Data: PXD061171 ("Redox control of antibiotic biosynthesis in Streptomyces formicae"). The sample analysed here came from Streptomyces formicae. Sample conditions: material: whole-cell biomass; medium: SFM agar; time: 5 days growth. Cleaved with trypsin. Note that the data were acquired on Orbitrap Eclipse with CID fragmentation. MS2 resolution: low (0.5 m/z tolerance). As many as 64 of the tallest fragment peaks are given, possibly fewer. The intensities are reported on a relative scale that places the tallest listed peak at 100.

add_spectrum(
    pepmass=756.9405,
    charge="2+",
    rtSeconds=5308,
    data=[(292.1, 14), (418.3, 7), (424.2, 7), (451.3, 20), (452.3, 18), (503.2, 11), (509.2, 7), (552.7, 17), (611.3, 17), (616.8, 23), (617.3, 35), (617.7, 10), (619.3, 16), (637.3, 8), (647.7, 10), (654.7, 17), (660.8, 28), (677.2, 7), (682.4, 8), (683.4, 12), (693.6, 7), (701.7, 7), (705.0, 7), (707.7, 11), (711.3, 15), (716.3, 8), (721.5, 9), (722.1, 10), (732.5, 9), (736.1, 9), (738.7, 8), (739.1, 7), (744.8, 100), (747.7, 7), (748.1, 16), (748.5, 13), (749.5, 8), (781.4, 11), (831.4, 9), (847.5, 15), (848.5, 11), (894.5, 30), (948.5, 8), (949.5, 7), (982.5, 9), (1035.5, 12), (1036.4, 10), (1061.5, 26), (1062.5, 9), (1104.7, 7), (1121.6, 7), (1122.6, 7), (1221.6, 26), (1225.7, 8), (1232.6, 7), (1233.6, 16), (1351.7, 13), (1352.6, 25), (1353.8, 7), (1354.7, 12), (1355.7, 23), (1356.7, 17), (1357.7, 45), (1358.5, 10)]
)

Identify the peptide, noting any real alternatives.
[TMTpro]-FTEVLPLYAR (99%)

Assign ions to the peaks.
a1 424.2; y5 619.3; b3 682.4; y6 732.5; precursor-18(2+) 748.1; b4 781.4; y7 831.4; b5 894.5; y9 1061.5; y9 13C 1062.5; b7 1104.7

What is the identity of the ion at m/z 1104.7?
At m/z 1104.7 the ion is b7, which denotes the first 7 residues (FTEVLPL), charge 1+.

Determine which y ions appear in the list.
y5, y6, y7 and y9.

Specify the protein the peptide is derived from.
RNA helicase (KY5_3880, A0A291QBF1), residues 319 to 328.

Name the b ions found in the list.
b3, b4, b5 and b7.